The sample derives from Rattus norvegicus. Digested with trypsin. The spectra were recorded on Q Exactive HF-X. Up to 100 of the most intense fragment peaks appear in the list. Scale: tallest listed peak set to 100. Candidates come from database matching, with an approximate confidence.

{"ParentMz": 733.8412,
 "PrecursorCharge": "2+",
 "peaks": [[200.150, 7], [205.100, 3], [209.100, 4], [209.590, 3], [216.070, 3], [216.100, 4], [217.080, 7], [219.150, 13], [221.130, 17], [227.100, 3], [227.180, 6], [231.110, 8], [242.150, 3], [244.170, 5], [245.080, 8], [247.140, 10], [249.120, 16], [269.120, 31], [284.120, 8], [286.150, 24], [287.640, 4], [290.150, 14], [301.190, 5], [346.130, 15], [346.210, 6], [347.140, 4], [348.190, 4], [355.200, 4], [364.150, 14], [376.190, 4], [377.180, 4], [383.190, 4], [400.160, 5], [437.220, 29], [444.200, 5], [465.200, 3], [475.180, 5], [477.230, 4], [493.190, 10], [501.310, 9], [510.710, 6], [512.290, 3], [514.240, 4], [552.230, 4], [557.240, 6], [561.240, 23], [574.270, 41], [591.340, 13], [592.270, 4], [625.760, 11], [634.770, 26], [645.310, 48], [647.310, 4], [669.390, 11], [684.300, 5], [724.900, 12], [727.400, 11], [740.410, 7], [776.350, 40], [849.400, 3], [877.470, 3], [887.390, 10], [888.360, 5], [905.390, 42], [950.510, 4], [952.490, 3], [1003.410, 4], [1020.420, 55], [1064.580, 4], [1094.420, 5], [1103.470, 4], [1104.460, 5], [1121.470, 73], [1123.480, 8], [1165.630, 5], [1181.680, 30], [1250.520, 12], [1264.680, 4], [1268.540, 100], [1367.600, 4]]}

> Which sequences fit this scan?
VVFTDEMAHFDR [0.99]

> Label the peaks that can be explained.
290.150 y2, 437.220 y3, 574.270 y4, 645.310 y5, 776.350 y6, 905.390 y7, 1020.420 y8, 510.710 y8^2, 1121.470 y9, 561.240 y9^2, 1268.540 y10, 634.770 y10^2, 1367.600 y11, 684.300 y11^2, 346.210 b3, 557.240 y4-NH3, 887.390 y7-H2O, 888.360 y7-NH3, 444.200 y7-H2O^2, 1003.410 y8-NH3, 1103.470 y9-H2O, 1104.460 y9-NH3, 552.230 y9-H2O^2, 1250.520 y10-H2O, 625.760 y10-H2O^2, 217.080 internal-TD, 348.190 internal-VFT, 364.150 internal-FTD, 400.160 internal-HFD, 493.190 internal-FTDE

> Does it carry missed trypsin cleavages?
Zero.